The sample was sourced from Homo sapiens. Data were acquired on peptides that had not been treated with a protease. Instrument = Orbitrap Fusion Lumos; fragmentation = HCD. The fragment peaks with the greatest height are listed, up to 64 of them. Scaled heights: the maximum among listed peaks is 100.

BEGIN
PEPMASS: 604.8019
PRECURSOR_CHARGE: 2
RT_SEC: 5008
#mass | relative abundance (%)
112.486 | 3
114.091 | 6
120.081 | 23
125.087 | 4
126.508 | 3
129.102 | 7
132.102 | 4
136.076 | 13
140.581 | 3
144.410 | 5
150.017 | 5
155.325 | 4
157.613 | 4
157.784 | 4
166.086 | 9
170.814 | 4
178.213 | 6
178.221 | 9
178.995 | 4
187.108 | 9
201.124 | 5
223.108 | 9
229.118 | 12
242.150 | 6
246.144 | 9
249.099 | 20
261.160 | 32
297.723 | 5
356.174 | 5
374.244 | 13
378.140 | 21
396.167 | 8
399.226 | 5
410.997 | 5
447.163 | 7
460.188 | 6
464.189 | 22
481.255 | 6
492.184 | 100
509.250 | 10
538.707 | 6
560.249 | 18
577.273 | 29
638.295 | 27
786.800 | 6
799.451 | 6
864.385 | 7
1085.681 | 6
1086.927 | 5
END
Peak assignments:
ion	m/z
y1+ +L	132.10
y2+ +N	246.14
b2+ +(-17.03)-QH	249.10
b3+ +F	396.17
b4+ +L	509.25
b5+ +E	638.30
b7+ +PE	864.39
y1-H2O+	114.09
y2-NH3+	229.12
a4+	481.26
F immonium	120.08
Top candidate: (-17.03)-QHFLEPEVNL - confident, 99%
Calculated mass: 1207.5873 Da; Mass error: +1.6 ppm; Intensity explained: 24%; Bond coverage: 7 of 9; Source protein: SR-related and CTD-associated factor 8 (SCAF8, Q9UPN6); Taxon: Homo sapiens; Observed mass: 1207.589 Da; Residues whose order the peaks leave open: Q1-H2, P6-E7